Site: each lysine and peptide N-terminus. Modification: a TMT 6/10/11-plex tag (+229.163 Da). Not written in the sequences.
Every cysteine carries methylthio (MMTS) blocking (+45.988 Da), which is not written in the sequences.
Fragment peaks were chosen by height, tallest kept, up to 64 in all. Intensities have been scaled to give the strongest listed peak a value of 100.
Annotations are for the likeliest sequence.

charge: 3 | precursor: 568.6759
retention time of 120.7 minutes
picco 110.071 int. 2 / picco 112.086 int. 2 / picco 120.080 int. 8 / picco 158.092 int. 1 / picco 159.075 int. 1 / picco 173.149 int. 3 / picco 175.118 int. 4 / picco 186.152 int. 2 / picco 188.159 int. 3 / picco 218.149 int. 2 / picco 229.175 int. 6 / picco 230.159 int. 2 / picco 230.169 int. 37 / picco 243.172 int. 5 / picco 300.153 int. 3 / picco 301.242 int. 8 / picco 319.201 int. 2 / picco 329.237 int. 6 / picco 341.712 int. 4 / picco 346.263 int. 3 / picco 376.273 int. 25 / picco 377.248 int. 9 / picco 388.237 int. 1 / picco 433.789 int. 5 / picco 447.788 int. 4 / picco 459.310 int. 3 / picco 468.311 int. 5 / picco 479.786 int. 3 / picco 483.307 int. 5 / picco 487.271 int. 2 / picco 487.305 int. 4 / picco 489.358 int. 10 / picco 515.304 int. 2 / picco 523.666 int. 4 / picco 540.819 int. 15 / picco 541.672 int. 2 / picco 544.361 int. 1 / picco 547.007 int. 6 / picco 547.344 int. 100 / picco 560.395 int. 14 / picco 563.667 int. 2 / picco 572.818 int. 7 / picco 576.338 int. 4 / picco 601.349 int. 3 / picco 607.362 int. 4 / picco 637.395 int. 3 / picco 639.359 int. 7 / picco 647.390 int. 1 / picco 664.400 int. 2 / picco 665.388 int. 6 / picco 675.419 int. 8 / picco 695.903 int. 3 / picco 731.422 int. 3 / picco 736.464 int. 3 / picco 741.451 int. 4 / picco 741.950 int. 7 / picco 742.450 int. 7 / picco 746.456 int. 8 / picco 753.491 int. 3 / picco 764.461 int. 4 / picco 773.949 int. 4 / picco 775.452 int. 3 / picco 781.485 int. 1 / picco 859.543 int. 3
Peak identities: prec-64^3+ (547.344) | cleaved tag (230.169) | y1 (376.273) | y3 (560.395) | y2 (489.358) | y5 (746.456) | a1 (301.242) | y4 (675.419) | b8^2+ (572.818) | b1 (329.237) | b2-17 (468.311) | b2^2+ (243.172) | y6 (859.543) | int. LAD (300.153) | b6^2+ (479.786) | b7^2+ (515.304) | imm. R-17 (112.086) | b5-64 (781.485)
Peptide candidates: {"VRM[Oxidation]NVLADALK": 0.99}
PTMs: oxidation on M3
Share of listed intensity explained: 58%
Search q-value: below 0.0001
Measured neutral mass: 1703.006 Da
Residues the ladder does not order: M3-V5

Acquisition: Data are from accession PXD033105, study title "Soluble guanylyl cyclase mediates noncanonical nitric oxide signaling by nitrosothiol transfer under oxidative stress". Organisms in this study: Mus musculus and Rattus norvegicus. The peptides come from proteins digested with trypsin. Data were collected on Q Exactive HF.